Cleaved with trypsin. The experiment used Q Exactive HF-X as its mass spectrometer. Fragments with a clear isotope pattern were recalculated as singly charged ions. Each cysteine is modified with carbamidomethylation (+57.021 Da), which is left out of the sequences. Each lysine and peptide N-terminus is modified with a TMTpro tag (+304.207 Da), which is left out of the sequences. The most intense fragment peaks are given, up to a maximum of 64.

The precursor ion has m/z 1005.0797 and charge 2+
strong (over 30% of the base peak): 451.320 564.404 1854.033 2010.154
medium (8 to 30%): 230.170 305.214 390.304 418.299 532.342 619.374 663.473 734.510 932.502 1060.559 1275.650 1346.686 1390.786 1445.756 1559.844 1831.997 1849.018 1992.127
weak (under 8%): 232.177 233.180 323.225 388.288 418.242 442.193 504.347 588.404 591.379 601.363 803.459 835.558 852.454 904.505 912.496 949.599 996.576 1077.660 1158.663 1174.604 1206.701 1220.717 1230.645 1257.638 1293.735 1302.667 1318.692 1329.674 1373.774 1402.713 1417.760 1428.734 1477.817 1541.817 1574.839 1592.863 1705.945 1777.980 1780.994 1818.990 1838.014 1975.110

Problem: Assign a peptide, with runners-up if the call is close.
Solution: {"LNSPSEQNTAVIK": "very strong"}

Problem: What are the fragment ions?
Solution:
ion	m/z
y1	451.320
y2	564.404
b3	619.374
b1	418.299
b2	532.342
b11	1445.756
y3	663.473
y10	1390.786
b10	1346.686
cleaved tag	305.214
y4	734.510
b6	932.502
b9	1275.650
b7	1060.559
a1	390.304
b8	1174.604
y5	835.558
a3	591.379
y6	949.599
b9-H2O	1257.638
y7	1077.660
y11	1477.817
b5	803.459
b11-NH3	1428.734
a6	904.505
b3-H2O	601.363
a2	504.347
y8	1206.701
b12-NH3	1541.817
int. PSEQ	442.193
y9	1293.735
a10	1318.692
a11	1417.760
y12-NH3	1574.839

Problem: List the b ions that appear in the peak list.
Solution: b1, b2, b3, b5, b6, b7, b8, b9, b10 and b11.

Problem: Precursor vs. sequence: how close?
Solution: Computed m/z 1005.0798, giving -0.1 ppm error.

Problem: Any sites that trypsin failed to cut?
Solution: There are none.

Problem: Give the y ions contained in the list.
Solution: y1, y2, y3, y4, y5, y6, y7, y8, y9, y10 and y11.